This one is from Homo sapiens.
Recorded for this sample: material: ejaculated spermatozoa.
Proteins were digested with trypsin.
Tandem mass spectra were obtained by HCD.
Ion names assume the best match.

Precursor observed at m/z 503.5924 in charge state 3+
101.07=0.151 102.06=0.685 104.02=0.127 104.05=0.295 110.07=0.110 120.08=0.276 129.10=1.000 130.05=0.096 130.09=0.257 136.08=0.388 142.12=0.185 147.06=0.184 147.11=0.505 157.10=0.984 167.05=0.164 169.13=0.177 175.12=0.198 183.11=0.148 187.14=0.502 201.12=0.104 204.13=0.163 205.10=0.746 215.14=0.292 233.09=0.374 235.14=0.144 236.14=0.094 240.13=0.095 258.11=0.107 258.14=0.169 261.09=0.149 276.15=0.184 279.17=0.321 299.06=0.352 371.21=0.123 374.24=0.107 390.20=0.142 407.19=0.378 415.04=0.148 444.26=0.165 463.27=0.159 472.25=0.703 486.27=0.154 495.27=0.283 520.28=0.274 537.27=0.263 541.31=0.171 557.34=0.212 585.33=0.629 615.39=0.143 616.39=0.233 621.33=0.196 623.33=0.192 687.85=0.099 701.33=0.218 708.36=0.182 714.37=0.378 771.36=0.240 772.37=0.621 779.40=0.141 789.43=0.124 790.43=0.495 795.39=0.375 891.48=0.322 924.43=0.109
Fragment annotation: y1 = 147.11, y2 = 276.15, y3 = 407.19, y4 = 520.28, y5 = 621.33, y6 = 708.36, y7 = 795.39, y8 = 924.43, b3 = 371.21, b4 = 472.25, b5 = 585.33, b6 = 714.37, y1-H2O = 129.10, y1-NH3 = 130.09, y2-H2O = 258.14, b2-NH3^2+ = 120.08, a4 = 444.26, a5 = 557.34, RDTL internal = 486.27, Imm-E = 102.06, Imm-M = 104.05
Candidate: VRDTLESSTLMEK
Confidence: 0.99
Modifications: none
Elemental formula: C62H109N17O24S
Monoisotopic mass: 1507.7552 Da
Matched intensity: 41%
Bonds covered: 10 of 12
Source protein: Coiled-coil domain-containing protein 183 (CCDC183, Q5T5S1)
Species: Homo sapiens
Neutral mass: 1507.755 Da